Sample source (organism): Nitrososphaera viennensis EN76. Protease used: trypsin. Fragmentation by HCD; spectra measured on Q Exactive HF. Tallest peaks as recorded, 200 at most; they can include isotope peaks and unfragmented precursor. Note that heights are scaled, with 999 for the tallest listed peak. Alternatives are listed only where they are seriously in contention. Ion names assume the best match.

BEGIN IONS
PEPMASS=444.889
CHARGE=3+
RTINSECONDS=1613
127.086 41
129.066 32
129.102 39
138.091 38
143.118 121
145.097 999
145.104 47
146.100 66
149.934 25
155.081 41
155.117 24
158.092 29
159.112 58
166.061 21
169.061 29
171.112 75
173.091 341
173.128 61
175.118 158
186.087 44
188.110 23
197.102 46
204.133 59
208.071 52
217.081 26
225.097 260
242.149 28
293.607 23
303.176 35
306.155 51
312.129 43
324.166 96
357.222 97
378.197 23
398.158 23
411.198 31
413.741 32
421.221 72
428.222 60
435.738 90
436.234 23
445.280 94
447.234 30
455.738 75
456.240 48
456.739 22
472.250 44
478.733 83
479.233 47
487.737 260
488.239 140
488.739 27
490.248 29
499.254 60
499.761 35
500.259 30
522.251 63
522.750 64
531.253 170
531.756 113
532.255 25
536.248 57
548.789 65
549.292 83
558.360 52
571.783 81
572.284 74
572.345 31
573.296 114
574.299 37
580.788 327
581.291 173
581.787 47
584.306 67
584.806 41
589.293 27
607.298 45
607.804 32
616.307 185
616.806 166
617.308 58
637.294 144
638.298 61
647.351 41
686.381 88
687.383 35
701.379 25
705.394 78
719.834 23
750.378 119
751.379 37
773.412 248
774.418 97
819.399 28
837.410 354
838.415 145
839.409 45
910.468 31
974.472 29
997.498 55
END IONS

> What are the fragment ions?
143.12 (internal-AV-CO), 145.10 (a2), 146.10 (a2 M+1), 155.08 (b2-H2O), 158.09 (y1-NH3), 171.11 (internal-AV), 173.09 (b2), 175.12 (y1), 197.10 (internal-SH-CO), 217.08 (internal-TD), 225.10 (internal-SH), 306.16 (internal-VSH-H2O), 312.13 (internal-SHS), 324.17 (internal-VSH), 357.22 (y3-CH4SO), 411.20 (internal-VSHS), 421.22 (y3), 455.74 (y8-CH4SO^2), 456.24 (y8-CH4SO^2 M+1), 456.74 (y8-CH4SO^2 M+2), 472.25 (y4-CH4SO), 478.73 (y8-H2O^2), 479.23 (y8-H2O^2 M+1), 487.74 (y8^2), 488.24 (y8^2 M+1), 488.74 (y8^2 M+2), 499.25 (y9-CH4SO^2), 522.25 (y9-H2O^2), 522.75 (y9-H2O^2 M+1), 531.25 (y9^2), 531.76 (y9^2 M+1), 532.26 (y9^2 M+2), 536.25 (y4), 548.79 (y10-CH4SO^2), 549.29 (y10-CH4SO^2 M+1), 571.78 (y10-H2O^2), 572.28 (y10-H2O^2 M+1), 573.30 (y5-CH4SO), 574.30 (y5-CH4SO M+1), 580.79 (y10^2), 581.29 (y10^2 M+1), 581.79 (y10^2 M+2), 584.31 (y11-CH4SO^2), 584.81 (y11-CH4SO^2 M+1), 607.30 (y11-H2O^2), 607.80 (y11-H2O^2 M+1), 616.31 (y11^2), 616.81 (y11^2 M+1), 617.31 (y11^2 M+2), 637.29 (y5), 638.30 (y5 M+1), 686.38 (y6-CH4SO), 687.38 (y6-CH4SO M+1), 750.38 (y6), 751.38 (y6 M+1), 773.41 (y7-CH4SO), 774.42 (y7-CH4SO M+1), 819.40 (y7-H2O), 837.41 (y7), 838.42 (y7 M+1), 910.47 (y8-CH4SO), 974.47 (y8), 997.50 (y9-CH4SO)

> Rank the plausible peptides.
{"TAVSHSLTDM[Oxidation]VR": "99%"}

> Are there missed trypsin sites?
None present.

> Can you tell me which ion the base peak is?
The signal at m/z 145.097 is annotated a2: the first 2 residues (TA), charge 1+, minus CO.

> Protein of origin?
Uncharacterized protein (NVIE_013310, A0A060HJ66), residues 145 to 156.

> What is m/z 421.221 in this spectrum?
m/z: 421.221 | Ion: y3 | Description: the last 3 residues (MVR), charge 1+